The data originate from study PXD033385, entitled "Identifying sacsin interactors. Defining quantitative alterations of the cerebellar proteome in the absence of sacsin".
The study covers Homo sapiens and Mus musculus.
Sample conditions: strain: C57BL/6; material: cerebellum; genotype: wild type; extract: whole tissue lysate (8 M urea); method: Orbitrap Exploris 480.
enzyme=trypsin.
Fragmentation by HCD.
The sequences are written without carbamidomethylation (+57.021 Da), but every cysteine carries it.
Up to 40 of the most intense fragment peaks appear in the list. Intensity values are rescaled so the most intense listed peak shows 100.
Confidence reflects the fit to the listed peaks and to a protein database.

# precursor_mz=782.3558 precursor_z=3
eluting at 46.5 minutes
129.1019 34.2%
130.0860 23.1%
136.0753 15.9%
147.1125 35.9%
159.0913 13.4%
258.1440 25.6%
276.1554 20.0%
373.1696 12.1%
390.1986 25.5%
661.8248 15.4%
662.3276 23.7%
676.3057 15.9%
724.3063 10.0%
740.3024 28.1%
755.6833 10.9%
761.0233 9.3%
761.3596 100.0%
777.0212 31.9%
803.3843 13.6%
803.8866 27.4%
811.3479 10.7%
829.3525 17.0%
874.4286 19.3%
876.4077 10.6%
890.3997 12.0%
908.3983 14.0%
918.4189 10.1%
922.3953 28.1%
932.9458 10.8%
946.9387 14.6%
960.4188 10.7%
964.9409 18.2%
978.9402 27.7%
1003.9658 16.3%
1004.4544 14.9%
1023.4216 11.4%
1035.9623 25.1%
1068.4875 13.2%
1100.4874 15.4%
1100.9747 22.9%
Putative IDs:
#1 RYTM[Oxidation]GDAPDFDRSQWLNEK [90%]
Modifications: oxidation on M4; Chemical formula: C101H149N29O34S; Error: -3.7 ppm; Matched intensity: 45%; Bonds covered: 7 of 18; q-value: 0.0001
Marked peaks: y1-H2O at 129.10 | y1-NH3 at 130.09 | immonium Y at 136.08 | y1 at 147.11 | immonium W at 159.09 | y2-H2O at 258.14 | y2 at 276.16 | y3-NH3 at 373.17 | y3 at 390.20 | y10++ at 661.82 | y10++ isotope at 662.33 | b6-CH4SO at 676.31 | b6 at 740.30 | parent-CH4SO+++ at 761.02 | y13++ at 803.38 | b7 at 811.35 | b8 at 908.40 | y17-H2O++ at 1004.45 | b9 at 1023.42